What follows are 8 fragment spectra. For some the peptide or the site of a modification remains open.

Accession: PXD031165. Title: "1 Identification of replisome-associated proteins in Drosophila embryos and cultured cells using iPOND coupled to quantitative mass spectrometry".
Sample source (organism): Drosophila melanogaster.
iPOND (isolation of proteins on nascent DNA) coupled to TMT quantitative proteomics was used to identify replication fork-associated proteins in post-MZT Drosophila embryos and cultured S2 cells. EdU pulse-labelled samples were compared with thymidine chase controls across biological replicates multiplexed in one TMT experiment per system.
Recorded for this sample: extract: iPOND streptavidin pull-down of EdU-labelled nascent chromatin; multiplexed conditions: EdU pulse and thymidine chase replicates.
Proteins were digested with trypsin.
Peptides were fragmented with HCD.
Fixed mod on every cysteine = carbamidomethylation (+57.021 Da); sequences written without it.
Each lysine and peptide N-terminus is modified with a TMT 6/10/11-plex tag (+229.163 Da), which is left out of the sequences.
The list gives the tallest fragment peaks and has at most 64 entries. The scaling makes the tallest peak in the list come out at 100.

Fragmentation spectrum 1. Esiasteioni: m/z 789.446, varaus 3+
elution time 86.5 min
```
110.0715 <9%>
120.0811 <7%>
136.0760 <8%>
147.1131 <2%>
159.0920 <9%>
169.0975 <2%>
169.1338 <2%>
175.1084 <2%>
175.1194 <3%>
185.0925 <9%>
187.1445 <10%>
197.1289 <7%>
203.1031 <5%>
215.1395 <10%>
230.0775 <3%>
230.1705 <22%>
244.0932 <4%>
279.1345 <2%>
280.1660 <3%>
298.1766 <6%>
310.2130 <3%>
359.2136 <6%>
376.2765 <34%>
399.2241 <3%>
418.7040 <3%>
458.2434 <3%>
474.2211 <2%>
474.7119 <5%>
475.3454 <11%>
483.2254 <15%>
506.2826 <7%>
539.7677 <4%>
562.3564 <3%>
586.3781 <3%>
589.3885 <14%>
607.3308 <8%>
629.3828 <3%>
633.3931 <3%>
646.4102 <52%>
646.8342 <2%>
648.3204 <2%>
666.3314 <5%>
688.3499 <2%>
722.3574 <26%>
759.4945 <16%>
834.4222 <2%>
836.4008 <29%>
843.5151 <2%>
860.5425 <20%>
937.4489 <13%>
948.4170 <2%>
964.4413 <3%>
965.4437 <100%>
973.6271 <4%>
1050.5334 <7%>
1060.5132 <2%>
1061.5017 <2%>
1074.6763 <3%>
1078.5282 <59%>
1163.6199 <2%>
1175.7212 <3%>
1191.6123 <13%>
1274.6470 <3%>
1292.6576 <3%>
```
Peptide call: EFTDNELITTLTIGNVK
P(correct): 99%
PTMs: only the fixed ones
Protein match: Fatty acid-binding protein, muscle (fabp, Q9VGM2)
Measured neutral mass: 2365.316 Da
Fragment annotation: y1 376.2765, y2 475.3454, y3 589.3885, y4 646.4102, y5 759.4945, y6 860.5425, y7 973.6271, y8 1074.6763, y9 1175.7212, b1 359.2136, b2 506.2826, b3 607.3308, b4 722.3574, b5 836.4008, b6 965.4437, b7 1078.5282, b8 1191.6123, b9 1292.6576, y4-NH3 629.3828, y6-NH3 843.5151, b6-NH3 948.4170, b7-H2O 1060.5132, b7-NH3 1061.5017, b9-H2O 1274.6470, a6 937.4489, a7 1050.5334, a8 1163.6199, int. TT-CO 175.1084, int. TT-H2O 185.0925, int. IT-CO 187.1445, int. IT-H2O 197.1289, int. TT 203.1031, int. IT 215.1395, int. DN 230.0775, int. NE 244.0932, imm. F 120.0811, whole tag 230.1705

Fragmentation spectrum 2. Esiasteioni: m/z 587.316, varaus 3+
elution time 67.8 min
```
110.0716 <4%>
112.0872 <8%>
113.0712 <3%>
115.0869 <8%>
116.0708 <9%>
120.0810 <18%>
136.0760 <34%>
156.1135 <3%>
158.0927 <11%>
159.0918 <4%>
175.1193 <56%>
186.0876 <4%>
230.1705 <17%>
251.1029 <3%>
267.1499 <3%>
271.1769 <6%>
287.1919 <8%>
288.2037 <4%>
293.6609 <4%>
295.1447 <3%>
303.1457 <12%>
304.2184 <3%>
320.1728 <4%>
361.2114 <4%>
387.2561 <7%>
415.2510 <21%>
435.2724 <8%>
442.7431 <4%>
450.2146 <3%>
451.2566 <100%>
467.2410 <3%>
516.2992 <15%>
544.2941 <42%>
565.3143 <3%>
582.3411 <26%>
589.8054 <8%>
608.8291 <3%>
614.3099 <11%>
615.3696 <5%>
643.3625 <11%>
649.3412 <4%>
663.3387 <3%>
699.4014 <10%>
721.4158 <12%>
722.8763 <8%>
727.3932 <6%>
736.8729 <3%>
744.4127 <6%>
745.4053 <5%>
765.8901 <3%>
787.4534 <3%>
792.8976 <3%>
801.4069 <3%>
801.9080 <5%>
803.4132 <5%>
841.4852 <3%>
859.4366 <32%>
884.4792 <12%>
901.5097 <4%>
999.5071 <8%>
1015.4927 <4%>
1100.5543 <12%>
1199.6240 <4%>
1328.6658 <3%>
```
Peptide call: GQEVTDYRFFIR
P(correct): 99%
PTMs: only the fixed ones
Protein match: Acetyl-CoA carboxylase, isoform A (Acc, A1Z784)
Measured neutral mass: 1758.926 Da
Fragment annotation: y1 175.1193, y2 288.2037, y3 435.2724, y4 582.3411, y6 901.5097, y6^2 451.2566, y9^2 608.8291, b1 287.1919, b2 415.2510, b3 544.2941, b4 643.3625, b5 744.4127, b6 859.4366, b8^2 589.8054, b9^2 663.3387, b10^2 736.8729, y1-NH3 158.0927, y2-NH3 271.1769, y4-NH3 565.3143, y5-NH3 721.4158, y5-NH3^2 361.2114, y6-NH3 884.4792, y6-NH3^2 442.7431, y7-NH3 999.5071, y8-NH3 1100.5543, y9-NH3 1199.6240, y10-NH3 1328.6658, a2 387.2561, a3 516.2992, a4 615.3696, int. FF-CO 267.1499, int. FF 295.1447, int. YR 320.1728, int. YRF 467.2410, int. YRFF 614.3099, imm. R-NH3 112.0872, imm. F 120.0810, imm. Y 136.0760, whole tag 230.1705

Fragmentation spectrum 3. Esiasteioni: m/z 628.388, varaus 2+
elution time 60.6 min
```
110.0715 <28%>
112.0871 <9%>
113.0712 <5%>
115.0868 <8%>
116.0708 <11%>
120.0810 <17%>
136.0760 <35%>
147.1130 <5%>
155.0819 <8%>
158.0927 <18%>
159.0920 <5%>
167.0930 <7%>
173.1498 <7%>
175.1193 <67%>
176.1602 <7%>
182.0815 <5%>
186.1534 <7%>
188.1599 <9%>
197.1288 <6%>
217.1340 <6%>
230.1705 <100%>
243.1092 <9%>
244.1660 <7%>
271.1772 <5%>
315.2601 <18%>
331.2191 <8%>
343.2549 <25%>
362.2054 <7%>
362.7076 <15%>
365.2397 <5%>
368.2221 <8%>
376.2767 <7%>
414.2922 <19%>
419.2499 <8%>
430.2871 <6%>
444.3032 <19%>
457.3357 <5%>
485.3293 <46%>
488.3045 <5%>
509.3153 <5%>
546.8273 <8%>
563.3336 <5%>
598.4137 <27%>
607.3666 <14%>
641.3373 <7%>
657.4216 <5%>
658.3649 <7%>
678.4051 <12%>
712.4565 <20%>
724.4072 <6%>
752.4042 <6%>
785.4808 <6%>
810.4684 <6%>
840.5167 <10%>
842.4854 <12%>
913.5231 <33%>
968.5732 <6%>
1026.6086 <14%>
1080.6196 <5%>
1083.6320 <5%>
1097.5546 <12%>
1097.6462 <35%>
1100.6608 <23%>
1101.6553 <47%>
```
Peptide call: LAAINQQLR
P(correct): 99%
PTMs: only the fixed ones
Protein match: ORF1 (sORF, Q8I7Q4)
Measured neutral mass: 1254.761 Da
Fragment annotation: y1 175.1193, y5 658.3649, y7 842.4854, y8 913.5231, b1 343.2549, b2 414.2922, b3 485.3293, b4 598.4137, b5 712.4565, b6 840.5167, b7 968.5732, y1-NH3 158.0927, y2-NH3 271.1772, y5-NH3 641.3373, a1 315.2601, a3 457.3357, imm. R-NH3 112.0871, whole tag 230.1705

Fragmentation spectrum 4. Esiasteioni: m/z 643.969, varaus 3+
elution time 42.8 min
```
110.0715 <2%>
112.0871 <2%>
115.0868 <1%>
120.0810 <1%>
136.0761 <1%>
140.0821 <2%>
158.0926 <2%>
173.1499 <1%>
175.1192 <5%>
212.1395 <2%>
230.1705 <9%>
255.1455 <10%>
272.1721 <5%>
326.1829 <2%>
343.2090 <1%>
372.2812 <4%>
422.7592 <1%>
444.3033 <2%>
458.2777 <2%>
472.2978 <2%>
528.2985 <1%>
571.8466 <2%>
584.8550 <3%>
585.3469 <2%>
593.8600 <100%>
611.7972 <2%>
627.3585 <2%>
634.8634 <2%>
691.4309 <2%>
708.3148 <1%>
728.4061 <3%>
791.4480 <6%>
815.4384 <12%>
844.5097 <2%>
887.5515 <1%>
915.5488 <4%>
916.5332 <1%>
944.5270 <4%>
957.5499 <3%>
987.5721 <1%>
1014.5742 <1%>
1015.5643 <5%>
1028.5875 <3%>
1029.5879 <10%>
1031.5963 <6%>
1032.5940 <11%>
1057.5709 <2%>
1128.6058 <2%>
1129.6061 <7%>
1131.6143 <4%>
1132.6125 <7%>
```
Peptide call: RGTSSASGSSDFCEPR
P(correct): 60%
Measured neutral mass: 1928.885 Da
Fragment annotation: y1 175.1192, y2 272.1721, y5 708.3148, b11^2 611.7972, y1-NH3 158.0926, y2-NH3 255.1455, imm. R-NH3 112.0871, imm. F 120.0810, whole tag 230.1705

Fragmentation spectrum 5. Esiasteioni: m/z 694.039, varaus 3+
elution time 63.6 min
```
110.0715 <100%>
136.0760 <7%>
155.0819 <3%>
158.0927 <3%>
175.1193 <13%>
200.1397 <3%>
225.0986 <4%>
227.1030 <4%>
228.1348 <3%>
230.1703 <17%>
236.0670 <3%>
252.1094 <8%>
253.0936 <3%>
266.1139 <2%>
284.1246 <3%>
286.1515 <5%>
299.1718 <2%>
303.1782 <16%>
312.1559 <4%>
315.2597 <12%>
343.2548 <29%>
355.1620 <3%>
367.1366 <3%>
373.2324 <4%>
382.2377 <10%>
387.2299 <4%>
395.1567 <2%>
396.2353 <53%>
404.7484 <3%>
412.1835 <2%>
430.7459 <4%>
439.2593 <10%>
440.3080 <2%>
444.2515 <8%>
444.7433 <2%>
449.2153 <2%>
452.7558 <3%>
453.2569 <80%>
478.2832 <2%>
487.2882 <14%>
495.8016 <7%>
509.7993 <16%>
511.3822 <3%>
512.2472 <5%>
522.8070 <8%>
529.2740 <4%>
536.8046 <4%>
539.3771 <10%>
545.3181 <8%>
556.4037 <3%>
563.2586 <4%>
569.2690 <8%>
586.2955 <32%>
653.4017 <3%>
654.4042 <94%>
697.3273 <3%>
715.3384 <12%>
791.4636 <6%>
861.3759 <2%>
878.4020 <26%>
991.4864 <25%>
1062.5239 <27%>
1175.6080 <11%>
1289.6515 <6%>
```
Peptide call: IPVDHNLALYEGPEQR
P(correct): 99%
PTMs: only the fixed ones
Protein match: Electron transfer flavoprotein-ubiquinone oxidoreductase (Etf-QO, Q7JWF1)
Measured neutral mass: 2079.095 Da
Fragment annotation: y1 175.1193, y2 303.1782, y4 529.2740, y5 586.2955, y6 715.3384, y7 878.4020, y8 991.4864, y9 1062.5239, y10 1175.6080, y11 1289.6515, b1 343.2548, b2 440.3080, b3 539.3771, b4 654.4042, b5 791.4636, b5^2 396.2353, b6^2 453.2569, b7^2 509.7993, b8^2 545.3181, y1-NH3 158.0927, y2-NH3 286.1515, y4-NH3 512.2472, y5-NH3 569.2690, y6-H2O 697.3273, y7-NH3 861.3759, b5-H2O^2 387.2299, b6-H2O^2 444.2515, b6-NH3^2 444.7433, b8-NH3^2 536.8046, a1 315.2597, a3 511.3822, int. GP 155.0819, int. NL-CO 200.1397, int. DH-CO 225.0986, int. PE 227.1030, int. NL 228.1348, int. HN 252.1094, int. DH 253.0936, int. EGP-H2O 266.1139, int. EGP 284.1246, int. NLA 299.1718, int. PVD 312.1559, int. PEQ 355.1620, int. DHN 367.1366, int. GPEQ 412.1835, int. PVDH 449.2153, int. PVDHN 563.2586, imm. H 110.0715, imm. Y 136.0760, whole tag 230.1703

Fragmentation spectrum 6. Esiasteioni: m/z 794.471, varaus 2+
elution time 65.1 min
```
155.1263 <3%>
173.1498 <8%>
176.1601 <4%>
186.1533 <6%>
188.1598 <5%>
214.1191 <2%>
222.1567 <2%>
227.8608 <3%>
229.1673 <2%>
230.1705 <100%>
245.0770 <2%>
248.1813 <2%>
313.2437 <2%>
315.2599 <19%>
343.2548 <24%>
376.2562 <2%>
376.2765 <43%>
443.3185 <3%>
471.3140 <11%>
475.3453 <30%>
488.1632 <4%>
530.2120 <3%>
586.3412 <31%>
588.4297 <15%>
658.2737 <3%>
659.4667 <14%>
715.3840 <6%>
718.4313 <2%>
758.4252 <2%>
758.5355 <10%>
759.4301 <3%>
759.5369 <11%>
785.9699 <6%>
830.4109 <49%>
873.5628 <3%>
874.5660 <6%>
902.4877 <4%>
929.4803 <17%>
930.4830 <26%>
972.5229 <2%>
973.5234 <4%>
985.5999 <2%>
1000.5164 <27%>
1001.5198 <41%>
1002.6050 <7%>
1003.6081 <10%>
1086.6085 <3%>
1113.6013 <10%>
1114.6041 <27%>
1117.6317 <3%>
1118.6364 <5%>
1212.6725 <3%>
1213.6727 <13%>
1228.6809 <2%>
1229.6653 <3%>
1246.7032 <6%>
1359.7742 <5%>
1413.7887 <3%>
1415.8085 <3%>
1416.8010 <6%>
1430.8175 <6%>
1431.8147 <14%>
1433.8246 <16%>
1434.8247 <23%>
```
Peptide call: LQDEDVAIVK
P(correct): 99%
PTMs: only the fixed ones
Measured neutral mass: 1586.927 Da
Fragment annotation: y1 376.2765, y2 475.3453, y3 588.4297, y4 659.4667, y5 758.5355, y6 873.5628, y7 1002.6050, y8 1117.6317, b1 343.2548, b2 471.3140, b3 586.3412, b4 715.3840, b5 830.4109, b6 929.4803, b7 1000.5164, b8 1113.6013, b9 1212.6725, a1 315.2599, a2 443.3185, a7 972.5229, int. DE 245.0770, int. QDED 488.1632, whole tag 230.1705

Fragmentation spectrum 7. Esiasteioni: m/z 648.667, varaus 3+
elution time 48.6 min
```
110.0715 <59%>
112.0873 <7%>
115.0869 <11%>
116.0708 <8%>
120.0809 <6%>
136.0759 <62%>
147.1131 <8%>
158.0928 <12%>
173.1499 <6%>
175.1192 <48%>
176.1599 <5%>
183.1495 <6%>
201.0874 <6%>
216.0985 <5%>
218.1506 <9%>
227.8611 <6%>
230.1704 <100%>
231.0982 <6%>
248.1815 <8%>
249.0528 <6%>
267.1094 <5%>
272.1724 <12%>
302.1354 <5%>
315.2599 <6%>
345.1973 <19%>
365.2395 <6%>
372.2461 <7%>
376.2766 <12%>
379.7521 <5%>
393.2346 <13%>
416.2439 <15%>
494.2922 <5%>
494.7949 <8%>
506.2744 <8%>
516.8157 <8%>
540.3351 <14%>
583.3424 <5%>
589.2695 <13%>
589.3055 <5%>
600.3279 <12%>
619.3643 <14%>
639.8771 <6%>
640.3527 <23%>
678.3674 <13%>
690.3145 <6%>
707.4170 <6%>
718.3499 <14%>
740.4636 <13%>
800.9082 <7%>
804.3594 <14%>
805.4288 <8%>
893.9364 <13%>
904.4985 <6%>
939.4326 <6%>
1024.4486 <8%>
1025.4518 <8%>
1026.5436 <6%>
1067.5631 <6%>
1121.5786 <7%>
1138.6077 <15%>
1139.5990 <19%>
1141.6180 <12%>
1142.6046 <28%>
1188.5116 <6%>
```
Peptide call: DEDTNYGYPQKR
P(correct): 99%
PTMs: only the fixed ones
Protein match: Small ribosomal subunit protein RACK1 (Rack1, O18640)
Measured neutral mass: 1942.979 Da
Fragment annotation: y1 175.1192, y9^2 678.3674, b1 345.1973, b3 589.2695, b4 690.3145, b5 804.3594, b7 1024.4486, y1-NH3 158.0928, y4-NH3 740.4636, imm. R-NH3 112.0873, imm. Y 136.0759, whole tag 230.1704, b7 13C 1025.4518

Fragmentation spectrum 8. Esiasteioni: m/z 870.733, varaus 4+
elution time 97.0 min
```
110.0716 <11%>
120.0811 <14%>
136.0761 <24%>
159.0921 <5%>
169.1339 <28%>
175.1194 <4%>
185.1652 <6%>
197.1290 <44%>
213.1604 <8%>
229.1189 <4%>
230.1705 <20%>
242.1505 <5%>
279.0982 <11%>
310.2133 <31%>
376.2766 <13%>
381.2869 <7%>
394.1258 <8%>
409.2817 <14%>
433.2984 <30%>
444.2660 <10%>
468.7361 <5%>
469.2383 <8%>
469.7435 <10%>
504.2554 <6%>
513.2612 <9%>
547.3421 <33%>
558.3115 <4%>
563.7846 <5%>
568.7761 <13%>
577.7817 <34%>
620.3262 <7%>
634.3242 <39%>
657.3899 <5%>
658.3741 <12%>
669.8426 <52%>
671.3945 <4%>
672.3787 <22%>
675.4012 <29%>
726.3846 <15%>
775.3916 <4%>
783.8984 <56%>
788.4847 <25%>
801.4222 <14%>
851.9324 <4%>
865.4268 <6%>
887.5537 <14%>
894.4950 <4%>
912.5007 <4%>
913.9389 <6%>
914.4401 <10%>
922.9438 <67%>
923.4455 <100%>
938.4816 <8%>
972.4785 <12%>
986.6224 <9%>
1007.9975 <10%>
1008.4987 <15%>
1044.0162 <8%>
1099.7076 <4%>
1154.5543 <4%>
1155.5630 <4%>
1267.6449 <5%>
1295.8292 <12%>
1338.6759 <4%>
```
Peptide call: VDIDEHSELALDYDVAAVPVLVVLQNGK
P(correct): 99%
PTMs: only the fixed ones
Protein match: GEO01508p1 (Dmel\CG8993, Q9W022)
Measured neutral mass: 3478.903 Da
Fragment annotation: y1 376.2766, y2 433.2984, y3 547.3421, y4 675.4012, y5 788.4847, y6 887.5537, y7 986.6224, y8 1099.7076, y10 1295.8292, b2 444.2660, b4 672.3787, b5 801.4222, b6 938.4816, b6^2 469.7435, b7^2 513.2612, b8 1154.5543, b8^2 577.7817, b9 1267.6449, b9^2 634.3242, b10 1338.6759, b10^2 669.8426, b11^2 726.3846, b12^2 783.8984, b13^2 865.4268, b14^2 922.9438, b15^2 972.4785, b16^2 1007.9975, y4-H2O 657.3899, y4-NH3 658.3741, b7-H2O^2 504.2554, b8-H2O^2 568.7761, b14-H2O^2 913.9389, int. VP-CO 169.1339, int. VL-CO 185.1652, int. VP 197.1290, int. VL 213.1604, int. DI 229.1189, int. LQ 242.1505, int. DY 279.0982, int. PVL 310.2133, int. DYD 394.1258, int. VPVL 409.2817, imm. H 110.0716, imm. Y 136.0761, whole tag 230.1705, b14-H2O^2 13C 914.4401, b14^2 13C 923.4455, b16^2 13C 1008.4987, b8 13C 1155.5630